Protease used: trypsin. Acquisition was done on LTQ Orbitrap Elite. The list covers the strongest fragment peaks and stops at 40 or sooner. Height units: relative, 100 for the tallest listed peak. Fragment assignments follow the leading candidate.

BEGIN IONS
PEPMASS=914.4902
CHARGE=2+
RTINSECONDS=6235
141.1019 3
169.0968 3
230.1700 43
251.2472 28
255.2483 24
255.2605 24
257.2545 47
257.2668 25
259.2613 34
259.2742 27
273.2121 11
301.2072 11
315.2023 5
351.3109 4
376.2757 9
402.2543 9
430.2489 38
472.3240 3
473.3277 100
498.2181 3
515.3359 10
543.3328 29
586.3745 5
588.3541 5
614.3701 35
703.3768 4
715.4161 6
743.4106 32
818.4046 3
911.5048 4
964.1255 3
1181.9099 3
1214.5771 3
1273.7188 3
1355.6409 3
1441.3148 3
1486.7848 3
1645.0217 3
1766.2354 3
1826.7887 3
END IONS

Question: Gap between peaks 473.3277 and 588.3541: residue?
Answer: That is a gap of 115.0264, so it matches aspartate (D) (residue mass 115.0269).

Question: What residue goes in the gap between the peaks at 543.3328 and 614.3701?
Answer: The step is 71.0373; alanine (A) has residue mass 71.0371 and matches it.

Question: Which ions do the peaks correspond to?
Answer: 376.2757 [y(1)], 473.3277 [y(2)], 588.3541 [y(3)], 703.3768 [y(4)], 818.4046 [y(5)], 301.2072 [b(1)], 430.2489 [b(2)], 543.3328 [b(3)], 614.3701 [b(4)], 743.4106 [b(5)], 911.5048 [b(7)], 1355.6409 [b(11)], 273.2121 [a(1)], 402.2543 [a(2)], 515.3359 [a(3)], 586.3745 [a(4)], 715.4161 [a(5)], 141.1019 [internal PA-CO], 169.0968 [internal PA], 498.2181 [internal PAVDD], 230.1700 [whole tag]

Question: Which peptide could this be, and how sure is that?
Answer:
  [+229.1629]-AELAEPAVDDDPK[+229.1629] (confidence 0.99)

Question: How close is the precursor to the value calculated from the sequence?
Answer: Calculated m/z 914.4907 implies an error of -0.5 ppm.

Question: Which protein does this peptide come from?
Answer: Solute carrier family 3 (Neutral and basic amino acid transporter), member 1 (MGAL_10B091771, A0A8B6HKA7), residues 15 to 27.